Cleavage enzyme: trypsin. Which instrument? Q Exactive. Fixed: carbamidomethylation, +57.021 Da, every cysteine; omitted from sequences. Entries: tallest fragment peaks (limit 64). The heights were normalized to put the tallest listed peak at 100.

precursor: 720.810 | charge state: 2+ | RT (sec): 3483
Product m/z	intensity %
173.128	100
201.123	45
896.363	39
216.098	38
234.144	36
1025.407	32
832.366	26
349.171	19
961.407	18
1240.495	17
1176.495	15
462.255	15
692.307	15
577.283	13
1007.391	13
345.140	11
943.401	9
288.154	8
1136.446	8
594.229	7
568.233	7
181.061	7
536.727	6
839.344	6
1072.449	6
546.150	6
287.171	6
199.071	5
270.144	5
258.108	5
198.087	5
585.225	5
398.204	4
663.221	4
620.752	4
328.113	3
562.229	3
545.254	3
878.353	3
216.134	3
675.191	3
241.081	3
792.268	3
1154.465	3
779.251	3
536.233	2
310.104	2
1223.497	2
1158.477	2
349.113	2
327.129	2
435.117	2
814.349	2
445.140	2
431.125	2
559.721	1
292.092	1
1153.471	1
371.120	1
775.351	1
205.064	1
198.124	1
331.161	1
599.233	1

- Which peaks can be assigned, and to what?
  234.144,y2
349.171,y3
462.255,y4
577.283,y5
692.307,y6
839.344,y7
896.363,y8
1025.407,y9
1153.471,y10
1240.495,y11
620.752,y11++
201.123,b2
288.154,b3
545.254,b5
216.134,y2-H2O
331.161,y3-H2O
832.366,y8-CH4SO
878.353,y8-H2O
961.407,y9-CH4SO
1007.391,y9-H2O
1136.446,y10-NH3
568.233,y10-H2O++
1176.495,y11-CH4SO
270.144,b3-H2O
398.204,b4-H2O
173.128,a2
198.087,int(SQ-H2O)
205.064,int(GM(+15.99))
216.098,int(SQ)
258.108,int(QE)
327.129,int(SQE-H2O)
345.140,int(SQE)
435.117,int(GM(+15.99)DD)

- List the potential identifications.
  SLSQEGM(+15.99)DDLDSK
P(correct): 99%

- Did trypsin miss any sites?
  No missed cleavages.

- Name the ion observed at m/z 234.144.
  m/z 234.144 corresponds to y2, i.e. the last 2 residues (SK), charge 1+.

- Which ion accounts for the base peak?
  m/z 173.128 is due to a2, that is, the first 2 residues (SL), charge 1+, minus CO.